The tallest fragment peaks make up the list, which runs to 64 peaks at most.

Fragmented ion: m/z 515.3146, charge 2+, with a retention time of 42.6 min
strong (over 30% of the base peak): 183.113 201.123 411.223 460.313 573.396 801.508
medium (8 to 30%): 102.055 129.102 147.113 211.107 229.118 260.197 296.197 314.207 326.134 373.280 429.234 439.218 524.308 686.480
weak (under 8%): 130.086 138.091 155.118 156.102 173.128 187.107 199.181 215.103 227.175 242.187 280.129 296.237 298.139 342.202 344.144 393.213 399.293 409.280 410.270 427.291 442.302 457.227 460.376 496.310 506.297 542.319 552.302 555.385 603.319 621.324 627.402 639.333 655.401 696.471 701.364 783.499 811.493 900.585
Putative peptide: EVDLISLLK (firm)
PTMs: none; Calculated mass: 1028.6118 Da; Backbone bonds with an ion: 7 of 8; Residues the ladder does not order: E1-V2
Peaks accounted for:
- y1, 147.113
- y2, 260.197
- y3, 373.280
- y4, 460.313
- y5, 573.396
- y6, 686.480
- y7, 801.508
- b2, 229.118
- b3, 344.144
- b4, 457.227
- y1-H2O, 129.102
- y1-NH3, 130.086
- y2-H2O, 242.187
- y4-H2O, 442.302
- y5-H2O, 555.385
- y7-H2O, 783.499
- b2-H2O, 211.107
- b3-H2O, 326.134
- b4-H2O, 439.218
- b5-H2O, 552.302
- b6-H2O, 639.333
- a1, 102.055
- a2, 201.123
- a4, 429.234
- internal VD-CO, 187.107
- internal LI-CO, 199.181
- internal VD, 215.103
- internal LI, 227.175
- internal LIS-H2O, 296.197
- internal LIS, 314.207
- internal DLI, 342.202
- internal LISL, 427.291

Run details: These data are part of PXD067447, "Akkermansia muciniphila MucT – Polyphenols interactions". The material is from Akkermansia muciniphila ATCC BAA-835. Sample conditions: strain: MucT (ATCC BAA-835); material: cells; medium: basal medium; treatment: vehicle control; time: 21 h. Protease used: trypsin. Fragmentation: HCD; instrument: Orbitrap Exploris 480.